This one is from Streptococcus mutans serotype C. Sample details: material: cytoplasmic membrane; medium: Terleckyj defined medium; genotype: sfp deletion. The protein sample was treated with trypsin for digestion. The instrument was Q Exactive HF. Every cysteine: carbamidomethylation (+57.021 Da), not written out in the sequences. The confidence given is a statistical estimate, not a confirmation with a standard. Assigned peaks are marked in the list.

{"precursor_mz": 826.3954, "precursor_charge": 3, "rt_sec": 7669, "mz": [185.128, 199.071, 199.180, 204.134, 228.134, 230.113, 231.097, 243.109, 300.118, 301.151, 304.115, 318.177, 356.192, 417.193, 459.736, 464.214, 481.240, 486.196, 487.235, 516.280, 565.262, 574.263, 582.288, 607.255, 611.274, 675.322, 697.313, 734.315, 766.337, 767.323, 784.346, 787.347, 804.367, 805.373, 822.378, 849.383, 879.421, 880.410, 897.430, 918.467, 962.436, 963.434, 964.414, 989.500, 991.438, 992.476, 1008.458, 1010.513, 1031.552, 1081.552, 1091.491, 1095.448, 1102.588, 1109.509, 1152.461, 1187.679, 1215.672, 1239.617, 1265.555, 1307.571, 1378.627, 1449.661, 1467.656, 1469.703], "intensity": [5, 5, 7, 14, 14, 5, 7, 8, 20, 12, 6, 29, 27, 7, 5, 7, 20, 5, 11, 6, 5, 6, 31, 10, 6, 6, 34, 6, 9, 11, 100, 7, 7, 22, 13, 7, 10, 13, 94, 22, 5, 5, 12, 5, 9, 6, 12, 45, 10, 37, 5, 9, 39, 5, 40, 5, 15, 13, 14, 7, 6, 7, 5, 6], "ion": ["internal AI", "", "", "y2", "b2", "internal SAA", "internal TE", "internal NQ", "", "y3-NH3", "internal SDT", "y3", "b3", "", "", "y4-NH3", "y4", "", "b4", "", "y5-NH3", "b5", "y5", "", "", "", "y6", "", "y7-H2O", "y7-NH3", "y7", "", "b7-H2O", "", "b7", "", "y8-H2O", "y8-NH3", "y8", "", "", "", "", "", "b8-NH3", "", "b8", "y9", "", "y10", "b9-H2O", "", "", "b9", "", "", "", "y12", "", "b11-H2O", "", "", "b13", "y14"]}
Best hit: LNQMSTFWTESAAILSDTYNGK (confidence 99%)
PTMs: none
Formula: C109H165N27O37S
Calculated monoisotopic mass: 2476.1580 Da
Backbone bonds with an ion: 17 of 21
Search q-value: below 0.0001
Order taken from the database: L1-N2, T6-F7, S11-A12, G21-K22